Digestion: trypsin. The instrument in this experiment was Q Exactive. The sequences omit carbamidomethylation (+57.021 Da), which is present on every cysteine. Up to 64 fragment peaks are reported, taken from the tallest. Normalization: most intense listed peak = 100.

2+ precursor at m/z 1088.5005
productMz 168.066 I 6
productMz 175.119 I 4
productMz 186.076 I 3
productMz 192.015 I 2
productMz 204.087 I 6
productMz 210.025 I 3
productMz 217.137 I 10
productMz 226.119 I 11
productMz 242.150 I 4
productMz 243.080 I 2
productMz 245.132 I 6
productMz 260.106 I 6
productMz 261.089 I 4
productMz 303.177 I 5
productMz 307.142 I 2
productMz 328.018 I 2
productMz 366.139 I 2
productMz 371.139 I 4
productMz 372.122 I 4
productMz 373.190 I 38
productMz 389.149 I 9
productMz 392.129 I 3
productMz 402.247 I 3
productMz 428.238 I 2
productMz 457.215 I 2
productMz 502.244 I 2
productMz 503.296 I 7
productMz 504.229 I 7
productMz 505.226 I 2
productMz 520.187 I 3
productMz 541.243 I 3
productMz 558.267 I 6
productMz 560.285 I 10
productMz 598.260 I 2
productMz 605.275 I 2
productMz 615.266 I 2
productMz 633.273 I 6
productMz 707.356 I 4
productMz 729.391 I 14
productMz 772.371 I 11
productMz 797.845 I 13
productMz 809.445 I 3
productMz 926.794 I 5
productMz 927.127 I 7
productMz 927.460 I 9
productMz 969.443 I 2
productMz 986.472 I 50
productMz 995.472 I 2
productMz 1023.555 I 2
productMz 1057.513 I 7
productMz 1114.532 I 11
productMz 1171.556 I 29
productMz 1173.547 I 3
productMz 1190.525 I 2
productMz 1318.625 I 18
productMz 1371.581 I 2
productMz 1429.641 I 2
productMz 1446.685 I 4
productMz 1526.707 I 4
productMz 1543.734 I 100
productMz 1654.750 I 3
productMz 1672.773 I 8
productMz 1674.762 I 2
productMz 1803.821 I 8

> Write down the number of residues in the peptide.
19 amino acid residues.

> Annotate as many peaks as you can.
[(1543.734, "y14"), (986.472, "y8"), (373.190, "b3"), (1171.556, "y11"), (1318.625, "y12"), (729.391, "y6"), (1114.532, "y10"), (226.119, "internal-PQ"), (772.371, "y14(2+)"), (217.137, "a2"), (389.149, "internal-QME"), (1803.821, "y16"), (1672.773, "y15"), (504.229, "b4"), (1057.513, "y9"), (503.296, "y4"), (245.132, "b2"), (558.267, "internal-PQFGGA"), (633.273, "b5"), (260.106, "internal-QM"), (303.177, "y2"), (175.119, "y1"), (242.150, "internal-IQ"), (371.139, "internal-QME-H2O"), (1526.707, "y14-NH3"), (261.089, "internal-ME"), (1446.685, "y13"), (402.247, "y3"), (1654.750, "y15-H2O"), (969.443, "y8-NH3"), (605.275, "a5"), (1429.641, "y13-NH3"), (243.080, "internal-ME-H2O"), (615.266, "b5-H2O"), (1190.525, "b11")]

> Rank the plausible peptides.
MIQMEPQFGGAPCPETVQR
Estimated confidence: 0.99

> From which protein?
Spondin-1 (SPON1, Q9HCB6), residues 694 to 712.